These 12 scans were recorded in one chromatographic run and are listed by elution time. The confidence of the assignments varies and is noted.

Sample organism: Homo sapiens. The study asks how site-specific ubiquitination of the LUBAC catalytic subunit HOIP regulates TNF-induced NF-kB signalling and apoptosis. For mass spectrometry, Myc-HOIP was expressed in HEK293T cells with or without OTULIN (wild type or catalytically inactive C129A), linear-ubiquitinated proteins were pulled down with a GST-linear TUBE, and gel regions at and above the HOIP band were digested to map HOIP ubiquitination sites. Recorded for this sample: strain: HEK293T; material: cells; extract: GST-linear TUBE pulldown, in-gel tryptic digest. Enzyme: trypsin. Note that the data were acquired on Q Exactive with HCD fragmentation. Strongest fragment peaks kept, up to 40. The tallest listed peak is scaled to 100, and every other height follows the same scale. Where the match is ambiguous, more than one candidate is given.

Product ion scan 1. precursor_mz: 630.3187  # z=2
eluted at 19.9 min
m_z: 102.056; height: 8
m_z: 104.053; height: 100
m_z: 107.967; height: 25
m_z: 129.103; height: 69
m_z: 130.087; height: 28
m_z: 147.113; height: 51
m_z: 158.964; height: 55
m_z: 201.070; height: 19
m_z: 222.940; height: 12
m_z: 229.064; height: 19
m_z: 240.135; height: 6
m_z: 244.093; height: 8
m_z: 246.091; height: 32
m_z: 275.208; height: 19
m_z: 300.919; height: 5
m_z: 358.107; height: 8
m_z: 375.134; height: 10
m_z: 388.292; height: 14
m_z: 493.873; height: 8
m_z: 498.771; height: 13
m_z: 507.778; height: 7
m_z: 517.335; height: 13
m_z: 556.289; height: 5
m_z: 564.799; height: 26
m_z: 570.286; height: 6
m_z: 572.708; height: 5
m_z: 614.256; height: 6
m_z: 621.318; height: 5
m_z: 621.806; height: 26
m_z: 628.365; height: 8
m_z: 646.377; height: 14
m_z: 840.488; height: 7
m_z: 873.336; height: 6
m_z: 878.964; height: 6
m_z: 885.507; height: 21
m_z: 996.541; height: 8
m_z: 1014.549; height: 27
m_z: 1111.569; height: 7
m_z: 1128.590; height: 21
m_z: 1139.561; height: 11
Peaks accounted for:
  147.113 y1 +K
  275.208 y2 +K
  388.292 y3 +L
  517.335 y4 +E
  646.377 y5 +E
  885.507 y7 +E[Dehydrated]K
  1014.549 y8 +E
  507.778 y8++
  1128.590 y9 +N
  564.799 y9++
  246.091 b2 +MN
  375.134 b3 +E
  614.256 b5 +E[Dehydrated]K
  129.103 y1-H2O
  130.087 y1-NH3
  628.365 y5-H2O
  996.541 y8-H2O
  498.771 y8-H2O++
  1111.569 y9-NH3
  556.289 y9-NH3++
  229.064 b2-NH3
  358.107 b3-NH3
  621.318 precursor-H2O++
  621.806 precursor-NH3++
  240.135 int. E[Dehydrated]K
  244.093 int. NE
  102.056 E immonium
  104.053 M immonium
Top hit: MNEE[Dehydrated]KEELKK - 0.75

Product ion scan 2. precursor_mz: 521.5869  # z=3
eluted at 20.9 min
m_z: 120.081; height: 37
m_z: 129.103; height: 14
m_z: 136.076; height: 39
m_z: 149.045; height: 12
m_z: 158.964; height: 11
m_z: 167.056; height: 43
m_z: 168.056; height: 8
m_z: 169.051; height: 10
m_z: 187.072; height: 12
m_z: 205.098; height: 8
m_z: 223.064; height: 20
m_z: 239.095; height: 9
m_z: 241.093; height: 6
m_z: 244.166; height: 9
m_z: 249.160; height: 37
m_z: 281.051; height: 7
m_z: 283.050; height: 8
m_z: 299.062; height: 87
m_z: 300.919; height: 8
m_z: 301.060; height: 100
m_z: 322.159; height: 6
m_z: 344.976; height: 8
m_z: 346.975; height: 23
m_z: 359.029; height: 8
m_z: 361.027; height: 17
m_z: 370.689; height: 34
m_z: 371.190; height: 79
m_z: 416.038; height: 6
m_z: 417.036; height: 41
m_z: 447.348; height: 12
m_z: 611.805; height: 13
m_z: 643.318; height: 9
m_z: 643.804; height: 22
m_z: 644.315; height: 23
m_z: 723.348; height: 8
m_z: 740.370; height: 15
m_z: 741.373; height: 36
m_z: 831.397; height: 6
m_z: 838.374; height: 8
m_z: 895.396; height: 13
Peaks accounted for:
  244.166 y2 +PK
  643.804 y12++
  129.103 y1-H2O
  611.805 y12-CH4SO++
  249.160 a2
  136.076 Y immonium
Top hit: YIADKHNM[+15.9949]LGGCPK - 0.50

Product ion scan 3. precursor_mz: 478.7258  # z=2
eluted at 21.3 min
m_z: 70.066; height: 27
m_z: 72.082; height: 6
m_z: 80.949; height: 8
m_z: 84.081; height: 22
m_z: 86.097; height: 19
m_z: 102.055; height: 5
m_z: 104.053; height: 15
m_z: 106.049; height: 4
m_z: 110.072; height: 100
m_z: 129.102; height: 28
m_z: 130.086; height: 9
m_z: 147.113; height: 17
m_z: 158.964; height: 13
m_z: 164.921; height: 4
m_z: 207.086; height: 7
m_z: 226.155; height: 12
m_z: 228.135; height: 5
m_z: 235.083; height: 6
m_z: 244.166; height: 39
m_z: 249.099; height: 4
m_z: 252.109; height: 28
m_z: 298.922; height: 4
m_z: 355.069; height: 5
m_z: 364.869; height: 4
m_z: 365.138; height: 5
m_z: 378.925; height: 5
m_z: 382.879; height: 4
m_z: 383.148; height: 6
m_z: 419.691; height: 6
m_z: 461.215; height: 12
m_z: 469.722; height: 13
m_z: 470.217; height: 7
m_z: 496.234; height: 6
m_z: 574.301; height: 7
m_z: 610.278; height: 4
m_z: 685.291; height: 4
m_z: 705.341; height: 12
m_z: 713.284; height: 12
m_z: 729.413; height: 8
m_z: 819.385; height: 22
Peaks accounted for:
  147.113 y1 +K
  244.166 y2 +P
  461.215 y5 +GGC
  574.301 y6 +L
  705.341 y7 +M
  819.385 y8 +N
  252.109 b2 +HN
  383.148 b3 +M
  496.234 b4 +L
  610.278 b6 +GG
  713.284 b7 +C
  129.102 y1-H2O
  130.086 y1-NH3
  226.155 y2-H2O
  235.083 b2-NH3
  365.138 b3-H2O
  685.291 a7
  469.722 precursor-H2O++
  470.217 precursor-NH3++
  228.135 int. LGG
  70.066 P immonium
  84.081 K-NH3 immonium
  86.097 L/I immonium
  104.053 M immonium
  110.072 H immonium
Top hit: HNMLGGCPK - 0.90

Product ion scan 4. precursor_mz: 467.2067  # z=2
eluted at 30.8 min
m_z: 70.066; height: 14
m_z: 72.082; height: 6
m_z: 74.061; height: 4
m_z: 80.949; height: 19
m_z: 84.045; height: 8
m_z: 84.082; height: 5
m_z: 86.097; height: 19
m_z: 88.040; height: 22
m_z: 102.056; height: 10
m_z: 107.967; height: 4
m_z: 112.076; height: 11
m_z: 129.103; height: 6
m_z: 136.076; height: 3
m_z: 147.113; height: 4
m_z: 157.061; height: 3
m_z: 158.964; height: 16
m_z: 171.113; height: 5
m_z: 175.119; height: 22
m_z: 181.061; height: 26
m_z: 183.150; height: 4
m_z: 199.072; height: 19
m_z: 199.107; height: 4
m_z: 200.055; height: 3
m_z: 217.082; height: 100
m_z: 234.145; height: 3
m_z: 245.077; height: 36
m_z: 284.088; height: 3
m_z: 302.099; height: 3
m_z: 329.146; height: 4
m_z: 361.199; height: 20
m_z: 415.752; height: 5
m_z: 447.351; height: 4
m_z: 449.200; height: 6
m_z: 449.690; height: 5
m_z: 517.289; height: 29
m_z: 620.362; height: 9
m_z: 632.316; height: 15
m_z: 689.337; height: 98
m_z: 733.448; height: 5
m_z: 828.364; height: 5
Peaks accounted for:
  175.119 y1 +R
  361.199 y2 +W
  517.289 y3 +K[Formyl]
  632.316 y4 +D
  689.337 y5 +G
  245.077 b2 +DE
  302.099 b3 +G
  284.088 b3-H2O
  88.040 a1
  217.082 a2
  329.146 int. GDK[Formyl]
  84.045 E-H2O immonium
  102.056 E immonium
Top hit: DEGDK[Formyl]WR - 0.90

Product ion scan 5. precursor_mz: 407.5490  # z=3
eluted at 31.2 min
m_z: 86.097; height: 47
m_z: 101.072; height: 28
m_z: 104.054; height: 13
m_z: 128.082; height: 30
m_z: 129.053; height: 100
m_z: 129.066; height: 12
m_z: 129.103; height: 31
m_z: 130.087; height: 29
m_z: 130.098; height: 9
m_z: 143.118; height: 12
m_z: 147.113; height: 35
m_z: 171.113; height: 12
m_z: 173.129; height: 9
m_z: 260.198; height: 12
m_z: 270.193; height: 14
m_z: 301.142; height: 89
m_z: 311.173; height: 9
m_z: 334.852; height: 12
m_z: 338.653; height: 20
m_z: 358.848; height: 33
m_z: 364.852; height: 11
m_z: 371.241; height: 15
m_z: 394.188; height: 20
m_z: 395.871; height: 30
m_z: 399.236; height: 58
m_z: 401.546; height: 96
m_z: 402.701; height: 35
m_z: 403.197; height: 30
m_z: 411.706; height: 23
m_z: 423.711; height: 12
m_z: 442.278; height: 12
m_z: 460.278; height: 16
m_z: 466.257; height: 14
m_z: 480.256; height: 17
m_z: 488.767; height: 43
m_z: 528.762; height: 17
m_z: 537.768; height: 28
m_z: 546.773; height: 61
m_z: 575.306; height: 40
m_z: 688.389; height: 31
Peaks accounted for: -
Top hit: unknown

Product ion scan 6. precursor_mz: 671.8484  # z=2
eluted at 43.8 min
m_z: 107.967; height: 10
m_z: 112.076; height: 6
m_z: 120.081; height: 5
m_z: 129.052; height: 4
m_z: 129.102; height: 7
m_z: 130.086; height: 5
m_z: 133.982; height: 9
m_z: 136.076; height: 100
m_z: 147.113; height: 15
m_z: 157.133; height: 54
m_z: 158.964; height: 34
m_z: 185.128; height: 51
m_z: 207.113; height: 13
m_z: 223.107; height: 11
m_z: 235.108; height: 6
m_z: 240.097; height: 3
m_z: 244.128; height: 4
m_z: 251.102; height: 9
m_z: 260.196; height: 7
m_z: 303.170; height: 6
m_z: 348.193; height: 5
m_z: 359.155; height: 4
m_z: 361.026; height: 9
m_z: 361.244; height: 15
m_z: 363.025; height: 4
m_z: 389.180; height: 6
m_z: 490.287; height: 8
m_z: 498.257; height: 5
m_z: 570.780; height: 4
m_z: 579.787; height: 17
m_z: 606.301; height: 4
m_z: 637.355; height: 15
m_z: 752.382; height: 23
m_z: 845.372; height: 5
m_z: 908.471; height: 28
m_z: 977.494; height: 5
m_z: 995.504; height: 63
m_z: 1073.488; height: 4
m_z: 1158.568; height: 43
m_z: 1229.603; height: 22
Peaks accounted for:
  147.113 y1 +K
  260.196 y2 +L
  361.244 y3 +T
  490.287 y4 +E
  637.355 y5 +F
  752.382 y6 +D
  908.471 y7 +K[Formyl]
  995.504 y8 +S
  498.257 y8++
  1158.568 y9 +Y
  579.787 y9++
  1229.603 y10 +A
  185.128 b2 +IA
  348.193 b3 +Y
  129.102 y1-H2O
  130.086 y1-NH3
  977.494 y8-H2O
  570.780 y9-H2O++
  606.301 y10-H2O++
  157.133 a2
  207.113 int. AY-CO
  223.107 int. YS-CO
  235.108 int. AY
  244.128 int. SK[Formyl]
  251.102 int. YS
  359.155 int. SK[Formyl]D
  120.081 F immonium
  136.076 Y immonium
Top hit: IAYSK[Formyl]DFETLK - 0.90

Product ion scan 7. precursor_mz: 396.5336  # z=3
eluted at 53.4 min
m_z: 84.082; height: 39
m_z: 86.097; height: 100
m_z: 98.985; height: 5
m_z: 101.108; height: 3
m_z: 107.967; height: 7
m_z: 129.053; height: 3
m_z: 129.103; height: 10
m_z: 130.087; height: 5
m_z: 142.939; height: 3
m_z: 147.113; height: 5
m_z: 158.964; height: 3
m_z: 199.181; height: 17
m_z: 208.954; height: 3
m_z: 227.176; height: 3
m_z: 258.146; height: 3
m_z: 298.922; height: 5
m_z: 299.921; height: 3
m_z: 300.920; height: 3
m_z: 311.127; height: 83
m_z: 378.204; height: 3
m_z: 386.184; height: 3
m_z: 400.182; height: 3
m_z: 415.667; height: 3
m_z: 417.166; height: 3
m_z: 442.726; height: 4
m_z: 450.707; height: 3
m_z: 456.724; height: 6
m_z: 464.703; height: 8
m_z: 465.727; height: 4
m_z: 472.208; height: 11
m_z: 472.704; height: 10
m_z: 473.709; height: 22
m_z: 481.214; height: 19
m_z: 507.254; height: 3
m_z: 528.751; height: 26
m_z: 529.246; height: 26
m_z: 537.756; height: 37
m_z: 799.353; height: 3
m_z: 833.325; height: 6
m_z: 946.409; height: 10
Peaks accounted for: -
Top hit: not identified

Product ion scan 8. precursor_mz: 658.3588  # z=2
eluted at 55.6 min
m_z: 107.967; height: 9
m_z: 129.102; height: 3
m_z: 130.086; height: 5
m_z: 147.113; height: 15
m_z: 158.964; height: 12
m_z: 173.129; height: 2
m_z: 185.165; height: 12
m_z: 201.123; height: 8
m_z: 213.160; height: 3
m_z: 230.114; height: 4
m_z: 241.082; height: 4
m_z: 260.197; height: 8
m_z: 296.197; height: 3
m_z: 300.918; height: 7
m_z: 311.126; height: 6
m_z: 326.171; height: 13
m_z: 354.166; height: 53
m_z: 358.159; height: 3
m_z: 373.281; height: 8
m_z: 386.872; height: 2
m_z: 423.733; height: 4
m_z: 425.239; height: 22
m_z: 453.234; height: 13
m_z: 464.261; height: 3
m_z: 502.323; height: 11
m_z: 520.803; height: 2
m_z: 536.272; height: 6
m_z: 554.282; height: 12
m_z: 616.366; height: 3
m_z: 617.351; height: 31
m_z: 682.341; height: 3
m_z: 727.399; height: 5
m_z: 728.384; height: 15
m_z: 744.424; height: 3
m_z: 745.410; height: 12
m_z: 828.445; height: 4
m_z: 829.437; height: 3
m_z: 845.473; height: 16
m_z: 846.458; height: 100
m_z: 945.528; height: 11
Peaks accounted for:
  147.113 y1 +K
  260.197 y2 +L
  373.281 y3 +L
  502.323 y4 +E
  617.351 y5 +N[Deamidated]
  745.410 y6 +Q
  846.458 y7 +T
  423.733 y7++
  945.528 y8 +V
  129.102 y1-H2O
  130.086 y1-NH3
  727.399 y6-H2O
  728.384 y6-NH3
  828.445 y7-H2O
  829.437 y7-NH3
  464.261 y8-H2O++
  520.803 y9-H2O++
  241.082 b2-NH3
  354.166 b3-NH3
  453.234 b4-NH3
  554.282 b5-NH3
  682.341 b6-NH3
  230.114 a2
  173.129 int. VT-CO
  185.165 int. LV-CO
  201.123 int. VT
  213.160 int. LV
  358.159 int. N[Deamidated]EL
Top hit: QELVTQN[Deamidated]ELLK - 0.95; else QELVTQ[Deamidated]NELLK - 0.05
Localization is not certain.

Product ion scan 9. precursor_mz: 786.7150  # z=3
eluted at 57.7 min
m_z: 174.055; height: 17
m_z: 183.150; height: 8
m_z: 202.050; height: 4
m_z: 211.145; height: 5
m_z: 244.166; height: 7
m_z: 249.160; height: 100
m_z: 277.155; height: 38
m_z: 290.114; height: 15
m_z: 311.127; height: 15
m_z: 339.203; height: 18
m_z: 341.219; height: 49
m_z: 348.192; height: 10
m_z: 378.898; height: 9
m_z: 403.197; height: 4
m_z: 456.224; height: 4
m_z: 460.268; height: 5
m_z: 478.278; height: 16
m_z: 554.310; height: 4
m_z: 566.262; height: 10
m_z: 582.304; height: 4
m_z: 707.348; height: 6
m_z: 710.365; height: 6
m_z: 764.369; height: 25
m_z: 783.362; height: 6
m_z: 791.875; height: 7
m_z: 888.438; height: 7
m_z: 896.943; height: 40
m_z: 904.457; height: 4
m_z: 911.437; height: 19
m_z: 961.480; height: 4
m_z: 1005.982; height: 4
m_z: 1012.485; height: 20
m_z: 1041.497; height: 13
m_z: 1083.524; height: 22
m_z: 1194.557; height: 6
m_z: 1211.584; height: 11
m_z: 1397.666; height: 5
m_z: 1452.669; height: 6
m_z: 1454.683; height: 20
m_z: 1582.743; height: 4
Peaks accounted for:
  244.166 y2 +PK
  341.219 y3 +P
  478.278 y4 +H
  707.348 y7 +GGD
  764.369 y8 +G
  911.437 y9 +F
  456.224 y9++
  1012.485 y10 +T
  1083.524 y11 +A
  1211.584 y12 +Q
  1397.666 y13 +W
  1454.683 y14 +G
  1582.743 y15 +Q
  791.875 y15++
  896.943 y17++ +PL
  1005.982 y18++ +W[Dioxidation]
  1041.497 y19++ +A
  277.155 b2 +YI
  348.192 b3 +A
  566.262 b4 +W[Dioxidation]
  904.457 b7 +PLQ
  961.480 b8 +G
  460.268 y4-H2O
  1194.557 y12-NH3
  783.362 y15-NH3++
  888.438 y17-NH3++
  249.160 a2
  183.150 int. PL-CO
  211.145 int. PL
  290.114 int. AW[Dioxidation]
  339.203 int. PLQ
  403.197 int. IAW[Dioxidation]
  582.304 int. PLQGW
  710.365 int. PLQGWQ
Top hit: YIAW[Dioxidation]PLQGWQATFGGGDHPPK - 0.90

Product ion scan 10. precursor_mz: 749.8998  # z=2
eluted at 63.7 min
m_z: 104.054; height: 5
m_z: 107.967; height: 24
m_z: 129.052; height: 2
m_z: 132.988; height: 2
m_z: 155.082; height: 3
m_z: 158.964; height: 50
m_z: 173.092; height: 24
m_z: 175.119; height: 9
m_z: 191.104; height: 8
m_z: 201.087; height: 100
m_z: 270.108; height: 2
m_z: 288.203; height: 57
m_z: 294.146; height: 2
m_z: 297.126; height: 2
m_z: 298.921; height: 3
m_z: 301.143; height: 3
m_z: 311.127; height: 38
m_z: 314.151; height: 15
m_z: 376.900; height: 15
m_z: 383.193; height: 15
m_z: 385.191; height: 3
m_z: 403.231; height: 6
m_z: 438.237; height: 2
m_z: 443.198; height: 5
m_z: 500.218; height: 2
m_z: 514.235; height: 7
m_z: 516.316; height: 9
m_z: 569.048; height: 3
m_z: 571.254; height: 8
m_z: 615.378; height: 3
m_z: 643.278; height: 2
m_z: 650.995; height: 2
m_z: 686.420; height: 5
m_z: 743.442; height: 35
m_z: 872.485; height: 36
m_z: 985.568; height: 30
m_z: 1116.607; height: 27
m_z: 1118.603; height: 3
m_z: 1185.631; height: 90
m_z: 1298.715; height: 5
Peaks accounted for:
  175.119 y1 +R
  288.203 y2 +I
  403.231 y3 +D
  516.316 y4 +L
  615.378 y5 +V
  686.420 y6 +A
  743.442 y7 +G
  872.485 y8 +E
  985.568 y9 +L
  1116.607 y10 +M
  1185.631 y11 +S[Dehydrated]
  1298.715 y12 +I
  201.087 b2 +AE
  383.193 b4 +IS[Dehydrated]
  514.235 b5 +M
  173.092 a2
  314.151 int. IS[Dehydrated]M
  443.198 int. EIS[Dehydrated]M
  104.054 M immonium
Top hit: AEIS[Dehydrated]MLEGAVLDIR - 0.90

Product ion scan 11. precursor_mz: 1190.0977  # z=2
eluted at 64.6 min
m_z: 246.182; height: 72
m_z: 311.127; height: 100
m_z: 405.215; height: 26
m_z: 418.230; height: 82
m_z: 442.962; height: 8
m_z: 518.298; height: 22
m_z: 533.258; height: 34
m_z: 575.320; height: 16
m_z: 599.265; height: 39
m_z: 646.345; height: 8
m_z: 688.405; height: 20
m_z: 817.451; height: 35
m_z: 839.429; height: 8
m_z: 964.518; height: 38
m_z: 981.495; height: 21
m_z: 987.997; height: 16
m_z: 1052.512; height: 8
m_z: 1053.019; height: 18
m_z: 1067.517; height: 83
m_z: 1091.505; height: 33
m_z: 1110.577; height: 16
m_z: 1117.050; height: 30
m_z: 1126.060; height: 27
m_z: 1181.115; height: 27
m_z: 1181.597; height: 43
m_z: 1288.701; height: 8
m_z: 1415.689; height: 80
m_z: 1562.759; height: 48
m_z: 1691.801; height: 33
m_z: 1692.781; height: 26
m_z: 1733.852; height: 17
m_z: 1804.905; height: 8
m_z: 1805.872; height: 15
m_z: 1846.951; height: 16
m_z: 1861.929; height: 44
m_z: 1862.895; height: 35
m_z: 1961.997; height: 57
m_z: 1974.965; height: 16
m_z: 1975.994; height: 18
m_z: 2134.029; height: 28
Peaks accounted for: -
Top hit: no peptide assigned

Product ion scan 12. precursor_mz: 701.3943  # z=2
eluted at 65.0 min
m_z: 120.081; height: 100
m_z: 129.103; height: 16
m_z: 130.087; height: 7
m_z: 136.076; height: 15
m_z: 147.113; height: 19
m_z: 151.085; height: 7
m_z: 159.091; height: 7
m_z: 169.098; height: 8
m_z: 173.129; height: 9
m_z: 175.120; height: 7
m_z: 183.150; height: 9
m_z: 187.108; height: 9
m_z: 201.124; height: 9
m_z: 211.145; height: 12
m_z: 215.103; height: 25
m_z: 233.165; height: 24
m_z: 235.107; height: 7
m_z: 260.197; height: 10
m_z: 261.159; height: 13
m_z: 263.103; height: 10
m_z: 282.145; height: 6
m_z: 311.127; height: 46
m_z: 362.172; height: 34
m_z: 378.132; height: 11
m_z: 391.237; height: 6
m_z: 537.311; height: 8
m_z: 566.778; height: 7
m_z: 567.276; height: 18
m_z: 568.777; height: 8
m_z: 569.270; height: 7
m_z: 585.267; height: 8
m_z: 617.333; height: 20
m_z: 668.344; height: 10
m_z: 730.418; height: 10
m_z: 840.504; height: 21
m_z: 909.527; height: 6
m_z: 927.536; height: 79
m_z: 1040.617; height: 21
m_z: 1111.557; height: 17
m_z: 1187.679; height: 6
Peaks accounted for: -
Top hit: none found